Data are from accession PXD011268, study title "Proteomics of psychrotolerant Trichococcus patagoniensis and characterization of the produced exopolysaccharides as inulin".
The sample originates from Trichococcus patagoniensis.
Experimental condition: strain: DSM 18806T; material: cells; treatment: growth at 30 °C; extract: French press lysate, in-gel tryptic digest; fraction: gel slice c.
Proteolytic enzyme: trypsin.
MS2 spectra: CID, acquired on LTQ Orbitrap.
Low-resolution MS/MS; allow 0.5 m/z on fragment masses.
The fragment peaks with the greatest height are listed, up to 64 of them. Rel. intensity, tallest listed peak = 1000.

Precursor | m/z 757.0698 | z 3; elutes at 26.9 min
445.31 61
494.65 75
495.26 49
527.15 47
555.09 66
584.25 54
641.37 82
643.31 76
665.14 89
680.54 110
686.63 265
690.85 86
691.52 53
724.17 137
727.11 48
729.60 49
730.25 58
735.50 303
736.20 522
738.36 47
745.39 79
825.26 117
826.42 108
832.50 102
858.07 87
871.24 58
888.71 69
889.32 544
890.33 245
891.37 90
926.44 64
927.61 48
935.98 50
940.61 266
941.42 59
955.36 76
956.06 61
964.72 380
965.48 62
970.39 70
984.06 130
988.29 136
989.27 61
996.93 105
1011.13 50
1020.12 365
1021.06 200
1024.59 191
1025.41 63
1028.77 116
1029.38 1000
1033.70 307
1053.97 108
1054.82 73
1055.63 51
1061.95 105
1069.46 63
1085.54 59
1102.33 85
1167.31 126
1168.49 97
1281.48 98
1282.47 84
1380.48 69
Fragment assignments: y5 = 527.15; y7 +M[Oxidation]A = 745.39; y9 +GS = 889.32; y10 +V = 988.29; y10^2 = 494.65; y11 +N = 1102.33; y16^2 = 858.07; y18^2 +GV = 935.98; y19^2 +G = 964.72; y20^2 +E = 1029.38; y21^2 +I = 1085.54; y21^3 = 724.17; b6 = 555.09; b11 = 1167.31; b11^2 = 584.25; b12 +N = 1281.48; b12^2 = 641.37; b13 +V = 1380.48; b13^2 = 690.85; b18^2 = 940.61; b19^2 +S = 984.06; b20^2 +V = 1033.70; b21^2 +G = 1061.95; y7-H2O = 727.11; y9-H2O = 871.24; y10-H2O = 970.39; y19-H2O^2 = 955.36; y20-H2O^2 = 1020.12; b7-H2O = 665.14; b20-H2O^2 = 1024.59; y9 isotope = 890.33; y10 isotope = 989.27; b11 isotope = 1168.49; b12 isotope = 1282.47
Proposed sequence: VIEGGVKIEELNVGSM[Oxidation]AHSVGK (99%)
Mods: oxidation on M16 | Elemental formula: C97H165N27O33S | Calculated monoisotopic mass: 2268.1784 Da | Mass error: +4.0 ppm | Bond coverage: 14 of 21 | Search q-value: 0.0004 | Protein: PTS system mannose-specific EIIAB component (C8U37_10881, A0A2T5IL11) | Location: 253-274 | Species: Trichococcus patagoniensis | Order taken from the database: G5-V6, K7-L11, G14-S15, M16-A17